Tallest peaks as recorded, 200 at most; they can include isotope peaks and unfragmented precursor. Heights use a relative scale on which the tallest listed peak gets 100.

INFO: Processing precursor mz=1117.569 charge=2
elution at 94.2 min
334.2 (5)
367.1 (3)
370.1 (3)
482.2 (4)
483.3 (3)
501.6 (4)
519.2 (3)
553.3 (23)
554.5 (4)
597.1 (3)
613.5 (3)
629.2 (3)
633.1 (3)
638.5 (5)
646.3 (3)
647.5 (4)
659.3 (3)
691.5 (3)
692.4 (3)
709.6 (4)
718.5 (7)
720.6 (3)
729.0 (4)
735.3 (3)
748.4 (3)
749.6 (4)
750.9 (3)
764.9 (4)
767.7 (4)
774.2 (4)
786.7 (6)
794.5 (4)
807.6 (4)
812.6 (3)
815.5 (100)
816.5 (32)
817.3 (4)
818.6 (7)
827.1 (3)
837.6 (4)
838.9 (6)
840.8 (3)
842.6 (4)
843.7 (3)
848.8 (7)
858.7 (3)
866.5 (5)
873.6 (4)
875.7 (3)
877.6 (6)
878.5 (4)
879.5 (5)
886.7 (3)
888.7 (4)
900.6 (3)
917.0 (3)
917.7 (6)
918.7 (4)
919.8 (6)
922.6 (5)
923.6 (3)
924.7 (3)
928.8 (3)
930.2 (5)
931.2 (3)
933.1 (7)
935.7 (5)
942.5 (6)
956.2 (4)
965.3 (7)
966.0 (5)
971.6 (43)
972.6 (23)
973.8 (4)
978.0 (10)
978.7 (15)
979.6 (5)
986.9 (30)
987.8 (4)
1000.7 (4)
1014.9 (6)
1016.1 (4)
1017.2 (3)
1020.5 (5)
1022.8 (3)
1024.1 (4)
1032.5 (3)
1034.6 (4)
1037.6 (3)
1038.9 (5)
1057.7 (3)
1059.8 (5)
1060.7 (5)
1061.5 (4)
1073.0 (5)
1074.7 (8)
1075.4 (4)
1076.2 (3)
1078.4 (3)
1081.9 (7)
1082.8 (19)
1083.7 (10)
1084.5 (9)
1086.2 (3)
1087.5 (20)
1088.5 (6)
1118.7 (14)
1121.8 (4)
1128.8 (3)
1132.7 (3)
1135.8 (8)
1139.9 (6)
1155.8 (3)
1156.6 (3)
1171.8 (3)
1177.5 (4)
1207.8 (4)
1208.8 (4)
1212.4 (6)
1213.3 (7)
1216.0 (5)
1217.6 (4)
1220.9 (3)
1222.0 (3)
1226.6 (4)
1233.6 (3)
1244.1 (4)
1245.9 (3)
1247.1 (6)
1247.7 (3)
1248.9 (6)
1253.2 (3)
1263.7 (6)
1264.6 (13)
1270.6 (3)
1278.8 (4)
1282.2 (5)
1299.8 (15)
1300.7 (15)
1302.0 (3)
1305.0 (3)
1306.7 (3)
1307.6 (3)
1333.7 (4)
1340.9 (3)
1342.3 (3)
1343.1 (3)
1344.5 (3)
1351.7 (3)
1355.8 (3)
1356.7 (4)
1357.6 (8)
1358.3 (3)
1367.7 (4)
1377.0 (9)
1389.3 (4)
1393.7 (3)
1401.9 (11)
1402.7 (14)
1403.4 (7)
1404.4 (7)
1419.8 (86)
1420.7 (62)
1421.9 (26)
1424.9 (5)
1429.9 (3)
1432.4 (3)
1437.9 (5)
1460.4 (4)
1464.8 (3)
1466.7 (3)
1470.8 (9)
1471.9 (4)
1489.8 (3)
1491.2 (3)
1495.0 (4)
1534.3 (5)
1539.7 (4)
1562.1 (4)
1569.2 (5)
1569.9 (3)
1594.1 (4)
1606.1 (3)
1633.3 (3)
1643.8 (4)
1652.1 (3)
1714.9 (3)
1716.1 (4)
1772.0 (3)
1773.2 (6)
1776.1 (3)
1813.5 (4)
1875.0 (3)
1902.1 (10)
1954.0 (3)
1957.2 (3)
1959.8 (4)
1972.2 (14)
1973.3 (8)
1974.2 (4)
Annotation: y3 at 334.2, y7 at 718.5, y8 at 815.5, y8 iso1 at 816.5, y9 at 971.6, y9 iso1 at 972.6, b17^2 at 986.9, b9 at 1135.8, b10 at 1263.7, y12 at 1299.8, y12 iso1 at 1300.7, b11-H2O at 1401.9, b11-NH3 at 1402.7, b11 at 1419.8, b11 iso1 at 1420.7, y13 at 1470.8, y13 iso1 at 1471.9, y15-H2O at 1714.9, b15 at 1772.0, b17-H2O at 1954.0, b17 at 1972.2, b17 iso1 at 1973.3
Best match: ESWVYVK[Carbamyl]SLQRPPSAEAPF [highly likely]
Chemical formula: C103H152N26O30 | Theoretical neutral mass: 2233.1168 Da | Bonds covered: 9 of 18 | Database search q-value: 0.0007 | Observed mass: 2233.123 Da

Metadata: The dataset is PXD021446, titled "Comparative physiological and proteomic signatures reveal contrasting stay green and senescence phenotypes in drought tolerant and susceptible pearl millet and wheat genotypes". Species in the dataset: Triticum aestivum and [Pennisetum] glaucum subsp. monodii. Comparative physiological and proteomic study of drought stress responses in drought-tolerant and susceptible genotypes of pearl millet (843-22B, ICTP8203) and wheat (White Fife, TRI 5630). Roots, leaves and seeds were collected from well-watered control and drought-stressed plants with four biological replicates per condition to define stay-green and senescence proteome signatures. Recorded for this sample: extract: total protein, SDS-PAGE pre-fractionated, in-gel tryptic digest. For digestion, trypsin was used. Note that the data were acquired on LTQ Orbitrap Elite with CID fragmentation. Expect fragment mass errors of up to 0.5 m/z.